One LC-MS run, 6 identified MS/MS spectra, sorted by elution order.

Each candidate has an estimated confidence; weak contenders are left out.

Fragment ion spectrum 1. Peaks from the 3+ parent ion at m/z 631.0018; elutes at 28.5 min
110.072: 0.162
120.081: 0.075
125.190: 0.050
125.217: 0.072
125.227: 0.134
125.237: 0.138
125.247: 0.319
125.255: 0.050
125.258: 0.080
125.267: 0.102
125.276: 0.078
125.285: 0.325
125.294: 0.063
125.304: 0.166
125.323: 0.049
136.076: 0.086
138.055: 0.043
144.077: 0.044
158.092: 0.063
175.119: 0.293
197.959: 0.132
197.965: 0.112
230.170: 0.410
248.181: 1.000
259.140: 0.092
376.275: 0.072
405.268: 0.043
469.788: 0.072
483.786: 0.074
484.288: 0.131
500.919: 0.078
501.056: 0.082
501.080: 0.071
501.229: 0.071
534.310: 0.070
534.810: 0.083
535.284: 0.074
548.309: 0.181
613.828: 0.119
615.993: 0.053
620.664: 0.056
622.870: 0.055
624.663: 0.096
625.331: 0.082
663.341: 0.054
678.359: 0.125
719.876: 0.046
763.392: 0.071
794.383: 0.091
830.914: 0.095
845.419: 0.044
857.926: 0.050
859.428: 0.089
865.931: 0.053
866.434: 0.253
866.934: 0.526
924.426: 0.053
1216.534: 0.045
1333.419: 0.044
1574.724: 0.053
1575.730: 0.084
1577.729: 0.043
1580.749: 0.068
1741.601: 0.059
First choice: [TMT6plex]-SK[TMT6plex]YEEMQTSATR with an M+2 precursor (0.90)
Ion assignments: Imm-Y at 136.08, y1-NH3 at 158.09, y1 at 175.12, intact tag at 230.17, y2-NH3 at 259.14, b4++ at 483.79, b4++ isotope at 484.29, y5 at 535.28, b5++ at 548.31, b6++ at 613.83, parent-NH3+++ at 624.66, y6 at 663.34, y7 at 794.38

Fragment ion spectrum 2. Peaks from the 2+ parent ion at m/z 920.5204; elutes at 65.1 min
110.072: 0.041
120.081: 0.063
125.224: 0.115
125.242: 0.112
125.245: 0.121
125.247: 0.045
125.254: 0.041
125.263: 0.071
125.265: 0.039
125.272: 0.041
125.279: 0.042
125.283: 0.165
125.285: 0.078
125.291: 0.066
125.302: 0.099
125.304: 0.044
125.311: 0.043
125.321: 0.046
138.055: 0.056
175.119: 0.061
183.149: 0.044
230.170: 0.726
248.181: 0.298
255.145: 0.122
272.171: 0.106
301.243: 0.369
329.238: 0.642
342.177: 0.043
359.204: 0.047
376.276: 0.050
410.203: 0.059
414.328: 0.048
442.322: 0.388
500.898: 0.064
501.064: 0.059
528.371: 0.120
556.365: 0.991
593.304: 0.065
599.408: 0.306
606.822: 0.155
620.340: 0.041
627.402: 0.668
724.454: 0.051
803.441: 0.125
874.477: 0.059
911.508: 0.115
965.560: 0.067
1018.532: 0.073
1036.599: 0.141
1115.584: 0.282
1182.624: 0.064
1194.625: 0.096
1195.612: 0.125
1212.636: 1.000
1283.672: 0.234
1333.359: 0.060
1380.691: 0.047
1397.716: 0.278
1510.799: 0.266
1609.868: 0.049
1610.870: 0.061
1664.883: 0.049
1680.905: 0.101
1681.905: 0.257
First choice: [TMT6plex]-VLNAPPGSAPISFSPR with an M+1 precursor (0.99)
Ion assignments: Imm-F at 120.08, y1 at 175.12, intact tag at 230.17, y2-NH3 at 255.15, y2 at 272.17, a1 at 301.24, b1 at 329.24, y3-NH3 at 342.18, y3 at 359.20, PPGSA internal at 410.20, a2 at 414.33, b2 at 442.32, a3 at 528.37, b3 at 556.37, y5 at 593.30, a4 at 599.41, y12++ at 606.82, b4 at 627.40, b5 at 724.45, y7 at 803.44, y8 at 874.48, parent-NH3++ at 911.51, b8 at 965.56, y10 at 1018.53, b9 at 1036.60, y11 at 1115.58, y12-H2O at 1194.63, y12-NH3 at 1195.61, y12 at 1212.64, y13 at 1283.67, y14-NH3 at 1380.69, y14 at 1397.72, y15 at 1510.80

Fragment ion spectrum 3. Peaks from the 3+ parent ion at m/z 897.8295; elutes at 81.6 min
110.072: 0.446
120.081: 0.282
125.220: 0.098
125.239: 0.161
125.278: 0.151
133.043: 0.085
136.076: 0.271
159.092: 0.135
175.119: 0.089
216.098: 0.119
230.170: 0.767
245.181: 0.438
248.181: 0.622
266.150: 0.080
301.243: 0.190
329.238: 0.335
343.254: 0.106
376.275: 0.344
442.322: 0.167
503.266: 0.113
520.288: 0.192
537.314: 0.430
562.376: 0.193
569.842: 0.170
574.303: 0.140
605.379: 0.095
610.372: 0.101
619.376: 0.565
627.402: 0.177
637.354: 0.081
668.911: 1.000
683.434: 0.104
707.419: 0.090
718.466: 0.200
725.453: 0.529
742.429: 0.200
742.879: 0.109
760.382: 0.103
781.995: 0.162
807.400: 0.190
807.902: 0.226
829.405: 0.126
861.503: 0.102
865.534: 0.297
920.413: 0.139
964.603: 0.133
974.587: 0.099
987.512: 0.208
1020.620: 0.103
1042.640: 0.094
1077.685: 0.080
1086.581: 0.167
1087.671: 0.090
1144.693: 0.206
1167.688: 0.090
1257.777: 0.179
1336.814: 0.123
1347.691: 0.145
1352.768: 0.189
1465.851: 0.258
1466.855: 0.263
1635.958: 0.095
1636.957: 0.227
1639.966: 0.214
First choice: [TMT6plex]-LGINDMNVFNHELVFGVSVK[TMT6plex] with an M+1 precursor (0.99)
Ion assignments: Imm-H at 110.07, Imm-F at 120.08, intact tag at 230.17, b1 at 343.25, y1 at 376.28, y3 at 562.38, b4-NH3 at 610.37, b4 at 627.40, y5 at 718.47, b5 at 742.43, b11++ at 742.88, b12++ at 807.40, b12++ isotope at 807.90, y6 at 865.53, y7 at 964.60, b7 at 987.51, y8 at 1077.69, b8 at 1086.58, b10 at 1347.69

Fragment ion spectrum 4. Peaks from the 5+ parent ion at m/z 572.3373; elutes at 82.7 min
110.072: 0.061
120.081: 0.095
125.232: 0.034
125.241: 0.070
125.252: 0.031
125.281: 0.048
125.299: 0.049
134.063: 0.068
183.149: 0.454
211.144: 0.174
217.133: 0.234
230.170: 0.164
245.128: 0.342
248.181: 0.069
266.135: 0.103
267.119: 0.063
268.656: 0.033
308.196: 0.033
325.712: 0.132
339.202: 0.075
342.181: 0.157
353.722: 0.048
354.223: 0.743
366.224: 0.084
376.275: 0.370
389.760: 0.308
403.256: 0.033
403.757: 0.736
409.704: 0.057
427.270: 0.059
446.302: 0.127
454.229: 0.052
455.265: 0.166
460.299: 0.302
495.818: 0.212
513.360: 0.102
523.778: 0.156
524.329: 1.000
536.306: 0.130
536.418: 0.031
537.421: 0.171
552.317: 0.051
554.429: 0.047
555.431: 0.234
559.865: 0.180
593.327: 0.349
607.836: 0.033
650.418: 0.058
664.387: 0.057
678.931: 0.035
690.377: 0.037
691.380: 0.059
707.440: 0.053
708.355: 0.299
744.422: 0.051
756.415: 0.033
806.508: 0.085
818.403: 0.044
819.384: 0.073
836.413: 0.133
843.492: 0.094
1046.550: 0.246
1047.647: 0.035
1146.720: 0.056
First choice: [TMT6plex]-AIVHGVIAGVPIPFPIPIQDGC[Carbamidomethyl]K[TMT6plex] with an M+1 precursor (0.99)
Ion assignments: Imm-H at 110.07, Imm-F at 120.08, PI-CO internal at 183.15, PI internal at 211.14, PF-CO internal at 217.13, intact tag at 230.17, PF internal at 245.13, y2++ at 268.66, PIP internal at 308.20, b4++ at 325.71, PIQ internal at 339.20, PFP internal at 342.18, b5++ at 354.22, y1 at 376.28, b6++ at 403.76, y5-H2O++ at 409.70, PIQD internal at 454.23, PIPF internal at 455.27, b7++ at 460.30, b8++ at 495.82, b3 at 513.36, y7++ at 523.78, b9++ at 524.33, y2 at 536.31, PIPFP internal at 552.32, y3 at 593.33, b4 at 650.42, b12++ at 678.93, b5 at 707.44, y4 at 708.36, b6 at 806.51, y5-H2O at 818.40, y5-NH3 at 819.38, y5 at 836.41, y7 at 1046.55, b9 at 1047.65, b10 at 1146.72

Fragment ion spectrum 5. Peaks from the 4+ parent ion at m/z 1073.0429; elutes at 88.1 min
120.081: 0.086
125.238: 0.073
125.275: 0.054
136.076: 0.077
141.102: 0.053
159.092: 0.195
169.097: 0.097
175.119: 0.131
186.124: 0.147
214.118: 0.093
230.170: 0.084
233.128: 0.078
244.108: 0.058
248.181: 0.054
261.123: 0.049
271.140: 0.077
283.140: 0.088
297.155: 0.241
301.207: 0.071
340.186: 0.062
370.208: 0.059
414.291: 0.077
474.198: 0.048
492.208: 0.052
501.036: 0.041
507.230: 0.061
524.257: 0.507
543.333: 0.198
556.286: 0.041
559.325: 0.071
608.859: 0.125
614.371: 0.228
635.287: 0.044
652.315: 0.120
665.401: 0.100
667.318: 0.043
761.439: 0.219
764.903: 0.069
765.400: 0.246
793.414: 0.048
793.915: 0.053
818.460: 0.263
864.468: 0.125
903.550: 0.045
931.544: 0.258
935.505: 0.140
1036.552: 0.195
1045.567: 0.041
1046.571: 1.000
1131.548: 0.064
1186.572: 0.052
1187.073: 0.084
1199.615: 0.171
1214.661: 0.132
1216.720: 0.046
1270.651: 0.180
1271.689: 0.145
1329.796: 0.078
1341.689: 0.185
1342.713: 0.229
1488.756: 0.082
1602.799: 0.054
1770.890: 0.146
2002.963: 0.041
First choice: [TMT6plex]-ALEAFGLDPAQWGVNVQPYSGSPANFAAYTAVLQPHDR with an M+2 precursor (0.90); alternatively [TMT6plex]-ALEAFGLDPAQWGVN[Deamidated]VQPYSGSPANFAAYTAVLQPHDR with an M+1 precursor (0.05)
The extra dalton could be deamidation or an isotope peak.
Ion assignments, taking the likeliest candidate: Imm-F at 120.08, Imm-Y at 136.08, PA-CO internal at 141.10, Imm-W at 159.09, PA internal at 169.10, y1 at 175.12, VN-CO internal at 186.12, VN internal at 214.12, intact tag at 230.17, PY-CO internal at 233.13, WG internal at 244.11, PY internal at 261.12, GVN internal at 271.14, PAN internal at 283.14, PAQ internal at 297.16, b1 at 301.21, GVNV internal at 370.21, b2 at 414.29, PYSGS internal at 492.21, y4-NH3 at 507.23, y4 at 524.26, b3 at 543.33, b4 at 614.37, y5-NH3 at 635.29, y5 at 652.32, b5 at 761.44, y6 at 765.40, b6 at 818.46, y7 at 864.47, a7 at 903.55, b7 at 931.54, y8 at 935.51, y9 at 1036.55, b8 at 1046.57, y21++ at 1131.55, y22-H2O++ at 1186.57, y22-NH3++ at 1187.07, y10 at 1199.62, b10 at 1214.66, y11 at 1270.65, y12 at 1341.69, b11 at 1342.71, y13 at 1488.76, y14 at 1602.80, y16 at 1770.89

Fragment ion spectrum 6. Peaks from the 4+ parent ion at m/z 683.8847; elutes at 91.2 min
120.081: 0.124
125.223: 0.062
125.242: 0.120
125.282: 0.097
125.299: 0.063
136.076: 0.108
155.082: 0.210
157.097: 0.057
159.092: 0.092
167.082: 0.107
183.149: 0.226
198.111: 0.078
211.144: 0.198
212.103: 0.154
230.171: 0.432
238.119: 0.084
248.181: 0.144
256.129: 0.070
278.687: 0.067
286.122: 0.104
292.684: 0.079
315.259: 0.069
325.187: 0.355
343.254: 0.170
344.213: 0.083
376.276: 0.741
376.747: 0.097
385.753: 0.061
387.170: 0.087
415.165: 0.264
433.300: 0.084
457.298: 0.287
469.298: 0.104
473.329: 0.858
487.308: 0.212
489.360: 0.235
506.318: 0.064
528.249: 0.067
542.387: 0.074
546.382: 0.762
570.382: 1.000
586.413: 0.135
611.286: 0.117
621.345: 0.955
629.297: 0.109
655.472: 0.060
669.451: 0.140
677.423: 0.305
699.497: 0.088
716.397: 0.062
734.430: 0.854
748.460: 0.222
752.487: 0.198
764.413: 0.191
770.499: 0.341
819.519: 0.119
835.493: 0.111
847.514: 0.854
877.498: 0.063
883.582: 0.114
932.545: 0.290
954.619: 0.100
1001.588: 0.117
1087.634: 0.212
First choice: [TMT6plex]-LYDLLPGMELTPLNPSAMGLK[TMT6plex] with an M+1 precursor (0.95)
Ion assignments: Imm-Y at 136.08, PG internal at 155.08, LP-CO internal at 183.15, LP internal at 211.14, NP internal at 212.10, intact tag at 230.17, PSA-H2O internal at 238.12, PSA internal at 256.13, PGM internal at 286.12, a1 at 315.26, PLN internal at 325.19, b1 at 343.25, y1 at 376.28, PSAM internal at 387.17, PGME internal at 415.17, y2 at 489.36, b2 at 506.32, PGMEL internal at 528.25, y3 at 546.38, b3 at 621.35, PGMELT internal at 629.30, y4 at 677.42, b4 at 734.43, y5 at 748.46, a5 at 819.52, y6 at 835.49, b5 at 847.51, y7 at 932.55, b7 at 1001.59

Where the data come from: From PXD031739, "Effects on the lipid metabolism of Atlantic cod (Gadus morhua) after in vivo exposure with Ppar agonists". Organism of origin: Gadus morhua. Sample details: material: liver. Protease: trypsin. MS2 spectra: HCD, acquired on Q Exactive.